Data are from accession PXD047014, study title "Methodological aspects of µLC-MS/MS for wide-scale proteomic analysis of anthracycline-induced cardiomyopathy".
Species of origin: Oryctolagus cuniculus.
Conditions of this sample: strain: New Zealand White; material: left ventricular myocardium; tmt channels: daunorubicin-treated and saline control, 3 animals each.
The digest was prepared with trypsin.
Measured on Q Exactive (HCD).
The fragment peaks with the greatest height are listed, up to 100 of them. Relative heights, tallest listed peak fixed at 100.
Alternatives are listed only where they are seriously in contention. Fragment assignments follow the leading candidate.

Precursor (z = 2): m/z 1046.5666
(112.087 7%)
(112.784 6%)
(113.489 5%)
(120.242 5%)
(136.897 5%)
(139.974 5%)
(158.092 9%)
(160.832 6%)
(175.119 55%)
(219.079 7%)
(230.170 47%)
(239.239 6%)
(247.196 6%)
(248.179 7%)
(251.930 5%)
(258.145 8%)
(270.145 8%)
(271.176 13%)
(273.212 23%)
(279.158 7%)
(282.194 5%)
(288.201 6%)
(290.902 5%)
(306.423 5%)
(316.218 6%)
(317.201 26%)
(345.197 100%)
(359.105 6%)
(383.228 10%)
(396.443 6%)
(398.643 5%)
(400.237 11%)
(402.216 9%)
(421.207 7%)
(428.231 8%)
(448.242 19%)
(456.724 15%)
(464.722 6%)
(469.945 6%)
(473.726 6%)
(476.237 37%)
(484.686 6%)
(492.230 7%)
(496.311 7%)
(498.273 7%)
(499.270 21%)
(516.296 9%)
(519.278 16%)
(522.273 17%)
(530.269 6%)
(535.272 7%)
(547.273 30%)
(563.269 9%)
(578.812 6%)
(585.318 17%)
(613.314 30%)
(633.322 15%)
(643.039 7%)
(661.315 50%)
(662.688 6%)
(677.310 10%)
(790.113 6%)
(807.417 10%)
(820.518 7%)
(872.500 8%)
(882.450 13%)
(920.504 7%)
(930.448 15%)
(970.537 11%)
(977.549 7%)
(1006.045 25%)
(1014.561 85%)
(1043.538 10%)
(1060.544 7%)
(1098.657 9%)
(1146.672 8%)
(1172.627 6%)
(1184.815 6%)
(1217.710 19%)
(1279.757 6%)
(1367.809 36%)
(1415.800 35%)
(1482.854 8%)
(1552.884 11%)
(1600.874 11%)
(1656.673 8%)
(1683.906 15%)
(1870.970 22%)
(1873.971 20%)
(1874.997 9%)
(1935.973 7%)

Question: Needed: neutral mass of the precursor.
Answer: First m/z − 1.00728, then × 2: 2091.119 Da.

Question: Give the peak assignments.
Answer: {"112.087": "imm R-17", "158.092": "y(1)-17", "175.119": "y(1)", "230.170": "cleaved tag", "258.145": "internal-SAV", "270.145": "internal-PTA", "271.176": "y(2)-17", "288.201": "y(2)", "317.201": "a(1)", "345.197": "b(1)", "383.228": "internal-PTAL", "402.216": "y(3)-17", "428.231": "b(2)-64", "492.230": "b(2)", "496.311": "internal-PTALL", "499.270": "b(3)-64", "535.272": "a(3)", "563.269": "b(3)", "613.314": "b(4)-64", "677.310": "b(4)", "807.417": "y(7)", "882.450": "b(7)-64", "920.504": "y(8)", "1014.561": "precursor-64^2", "1146.672": "y(10)", "1217.710": "y(11)", "1415.800": "y(13)", "1600.874": "y(15)"}

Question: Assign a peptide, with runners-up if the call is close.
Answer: (tmt)-DM(ox)ANPTALLLSAVMMLR
Match confidence: 98%

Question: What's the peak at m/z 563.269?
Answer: m/z 563.269 is b(3): the first 3 residues (DMA), charge 1+.

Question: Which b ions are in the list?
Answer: b1, b2, b3 and b4.